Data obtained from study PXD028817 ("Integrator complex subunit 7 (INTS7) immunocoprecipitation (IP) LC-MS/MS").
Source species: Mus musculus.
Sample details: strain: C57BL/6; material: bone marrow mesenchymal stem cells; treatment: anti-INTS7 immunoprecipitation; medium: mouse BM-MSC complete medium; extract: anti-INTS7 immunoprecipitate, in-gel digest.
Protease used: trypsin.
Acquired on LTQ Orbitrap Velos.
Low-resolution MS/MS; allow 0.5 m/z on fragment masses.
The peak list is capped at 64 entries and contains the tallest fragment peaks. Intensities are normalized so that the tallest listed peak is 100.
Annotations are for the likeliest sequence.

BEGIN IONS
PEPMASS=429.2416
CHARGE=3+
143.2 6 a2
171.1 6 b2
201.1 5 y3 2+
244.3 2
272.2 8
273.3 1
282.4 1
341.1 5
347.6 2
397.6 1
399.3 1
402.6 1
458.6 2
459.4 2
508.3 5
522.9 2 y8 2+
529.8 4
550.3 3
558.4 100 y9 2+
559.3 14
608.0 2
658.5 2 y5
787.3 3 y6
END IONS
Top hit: VAAEKEQELLR - secure
Modifications: none | Monoisotopic mass: 1284.7038 Da | Mass error: -0.6 ppm | Share of listed intensity explained: 69% | Observed mass: 1284.703 Da | Residues the ladder does not order: V1-A2, E4-K5, Q7-E8, L9-R11